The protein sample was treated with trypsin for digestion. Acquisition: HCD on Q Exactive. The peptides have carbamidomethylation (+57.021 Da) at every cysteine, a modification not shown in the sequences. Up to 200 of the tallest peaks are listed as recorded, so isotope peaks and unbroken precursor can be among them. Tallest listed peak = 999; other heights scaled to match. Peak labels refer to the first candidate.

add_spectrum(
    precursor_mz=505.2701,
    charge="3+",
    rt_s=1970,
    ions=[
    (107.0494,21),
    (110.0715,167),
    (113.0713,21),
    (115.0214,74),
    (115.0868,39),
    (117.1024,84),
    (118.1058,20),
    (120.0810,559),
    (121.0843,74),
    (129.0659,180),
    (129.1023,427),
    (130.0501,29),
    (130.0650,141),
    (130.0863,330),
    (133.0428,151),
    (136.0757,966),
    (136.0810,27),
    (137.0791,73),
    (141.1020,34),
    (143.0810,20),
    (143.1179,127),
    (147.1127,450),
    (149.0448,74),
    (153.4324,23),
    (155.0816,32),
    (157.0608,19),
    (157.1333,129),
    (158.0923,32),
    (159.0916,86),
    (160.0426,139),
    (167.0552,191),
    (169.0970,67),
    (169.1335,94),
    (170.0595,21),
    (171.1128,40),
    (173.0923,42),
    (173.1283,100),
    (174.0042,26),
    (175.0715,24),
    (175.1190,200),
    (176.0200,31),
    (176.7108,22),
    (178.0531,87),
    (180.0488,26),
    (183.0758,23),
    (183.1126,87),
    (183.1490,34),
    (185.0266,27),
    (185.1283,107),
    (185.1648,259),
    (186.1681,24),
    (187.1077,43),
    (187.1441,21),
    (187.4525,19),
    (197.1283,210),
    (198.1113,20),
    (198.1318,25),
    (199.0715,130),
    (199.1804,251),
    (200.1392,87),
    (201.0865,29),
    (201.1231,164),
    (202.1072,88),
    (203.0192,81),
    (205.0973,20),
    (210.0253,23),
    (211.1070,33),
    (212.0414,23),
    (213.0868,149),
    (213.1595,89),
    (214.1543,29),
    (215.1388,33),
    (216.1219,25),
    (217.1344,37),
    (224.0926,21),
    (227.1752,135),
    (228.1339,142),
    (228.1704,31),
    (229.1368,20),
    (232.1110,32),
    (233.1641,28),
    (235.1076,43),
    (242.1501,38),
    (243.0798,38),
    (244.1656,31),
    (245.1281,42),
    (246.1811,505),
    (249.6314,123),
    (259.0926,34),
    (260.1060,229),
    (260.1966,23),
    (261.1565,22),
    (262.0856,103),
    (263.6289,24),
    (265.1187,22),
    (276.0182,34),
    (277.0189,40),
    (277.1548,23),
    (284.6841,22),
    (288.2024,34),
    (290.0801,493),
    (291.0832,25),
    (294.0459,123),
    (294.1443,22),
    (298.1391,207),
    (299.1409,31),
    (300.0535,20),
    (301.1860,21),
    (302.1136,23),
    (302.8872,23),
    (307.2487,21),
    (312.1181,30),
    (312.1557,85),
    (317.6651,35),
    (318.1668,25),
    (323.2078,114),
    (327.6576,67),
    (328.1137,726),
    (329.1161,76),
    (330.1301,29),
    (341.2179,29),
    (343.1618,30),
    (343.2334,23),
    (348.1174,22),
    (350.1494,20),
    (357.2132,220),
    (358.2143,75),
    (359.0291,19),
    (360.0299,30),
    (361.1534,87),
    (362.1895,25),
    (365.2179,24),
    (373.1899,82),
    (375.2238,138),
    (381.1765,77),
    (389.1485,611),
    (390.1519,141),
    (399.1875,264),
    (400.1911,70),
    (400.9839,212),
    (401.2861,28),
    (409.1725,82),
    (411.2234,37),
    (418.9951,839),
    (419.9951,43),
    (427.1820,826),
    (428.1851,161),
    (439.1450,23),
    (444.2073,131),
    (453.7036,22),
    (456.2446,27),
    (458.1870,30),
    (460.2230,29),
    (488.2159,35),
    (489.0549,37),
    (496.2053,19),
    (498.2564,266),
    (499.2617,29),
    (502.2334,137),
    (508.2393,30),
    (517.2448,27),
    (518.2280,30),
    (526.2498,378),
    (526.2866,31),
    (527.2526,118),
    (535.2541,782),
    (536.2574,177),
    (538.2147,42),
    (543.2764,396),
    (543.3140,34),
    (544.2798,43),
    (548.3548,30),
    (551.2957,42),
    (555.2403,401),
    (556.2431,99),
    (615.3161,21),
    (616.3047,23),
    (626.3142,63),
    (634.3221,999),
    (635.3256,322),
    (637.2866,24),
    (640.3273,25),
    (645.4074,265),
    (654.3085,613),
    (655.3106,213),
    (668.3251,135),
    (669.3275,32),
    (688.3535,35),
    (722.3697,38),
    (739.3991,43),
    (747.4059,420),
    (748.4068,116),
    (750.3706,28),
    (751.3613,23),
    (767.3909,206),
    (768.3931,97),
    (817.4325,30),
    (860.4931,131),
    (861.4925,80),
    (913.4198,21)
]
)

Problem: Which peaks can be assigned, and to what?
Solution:
| m/z | ion |
|---|---|
| 147.1127 | y1 +K |
| 246.1811 | y2 +V |
| 375.2238 | y3 +E |
| 535.2541 | y4 +C |
| 634.3221 | y5 +V |
| 317.6651 | y5++ |
| 747.4059 | y6 +L |
| 860.4931 | y7 +I |
| 197.1283 | b2 +VP |
| 312.1557 | b3 +D |
| 427.1820 | b4 +D |
| 526.2498 | b5 +V |
| 654.3085 | b6 +Q |
| 767.3909 | b7 +I |
| 129.1023 | y1-H2O |
| 130.0863 | y1-NH3 |
| 228.1704 | y2-H2O |
| 357.2132 | y3-H2O |
| 517.2448 | y4-H2O |
| 518.2280 | y4-NH3 |
| 294.1443 | b3-H2O |
| 409.1725 | b4-H2O |
| 508.2393 | b5-H2O |
| 637.2866 | b6-NH3 |
| 750.3706 | b7-NH3 |
| 169.1335 | a2 |
| 399.1875 | a4 |
| 498.2564 | a5 |
| 626.3142 | a6 |
| 739.3991 | a7 |
| 328.1137 | internal PDD |
| 330.1301 | internal DDV |
| 341.2179 | internal VQI |
| 343.1618 | internal DVQ |
| 373.1899 | internal LVC |
| 389.1485 | internal VCE |
| 456.2446 | internal DVQI |
| 458.1870 | internal DDVQ |
| 488.2159 | internal VCEV |
| 502.2334 | internal LVCE |
| 555.2403 | internal PDDVQ |
| 668.3251 | internal PDDVQI |
| 133.0428 | immonium C(cam) |
| 198.1318 | b2 isotope |
| 318.1668 | y5++ isotope |
| 329.1161 | internal PDD isotope |
| 358.2143 | y3-H2O isotope |
| 390.1519 | internal VCE isotope |
| 400.1911 | a4 isotope |
| 428.1851 | b4 isotope |
| 499.2617 | a5 isotope |
| 527.2526 | b5 isotope |
| 536.2574 | y4 isotope |
| 556.2431 | internal PDDVQ isotope |
| 635.3256 | y5 isotope |
| 655.3106 | b6 isotope |
| 669.3275 | internal PDDVQI isotope |
| 748.4068 | y6 isotope |
| 768.3931 | b7 isotope |
| 861.4925 | y7 isotope |

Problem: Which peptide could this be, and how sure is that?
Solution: VPDDVQILVCEVK
Certainty: 99%